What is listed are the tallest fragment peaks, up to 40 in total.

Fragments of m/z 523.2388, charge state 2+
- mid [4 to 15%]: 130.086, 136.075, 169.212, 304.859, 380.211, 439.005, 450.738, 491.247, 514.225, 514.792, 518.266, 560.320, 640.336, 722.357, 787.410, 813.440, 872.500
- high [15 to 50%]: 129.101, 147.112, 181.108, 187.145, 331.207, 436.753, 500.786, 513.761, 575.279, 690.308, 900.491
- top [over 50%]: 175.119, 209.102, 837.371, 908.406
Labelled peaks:
y1 175.119
y3 331.207
y5 575.279
y6 690.308
y7 837.371
y8 908.406
b2 209.102
a2 181.108
parent-H2O 2+ 514.225
Top hit: HAFDEDGVR, firm, 99%
Modifications: none
Molecular formula: C44H64N14O16
Theoretical neutral mass: 1044.4625 Da
Error: +0.5 ppm
Matched intensity: 59%
Backbone bonds with an ion: 6 of 8
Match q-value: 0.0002
Protein: Uncharacterized kinase-like protein D1044.1 (D1044.1, P41949)
Position in protein: 216-224
Precursor neutral mass: 1044.463 Da
Residues whose order the peaks leave open: E5-D6, G7-V8

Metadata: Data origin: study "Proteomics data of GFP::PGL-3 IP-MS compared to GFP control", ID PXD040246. Derived from Caenorhabditis elegans. Sample conditions: material: embryos; treatment: heat stress (26 °C); extract: GFP-Trap immunoprecipitation. The peptides result from digestion with trypsin. Note that the data were acquired on Orbitrap Exploris 480 with HCD fragmentation.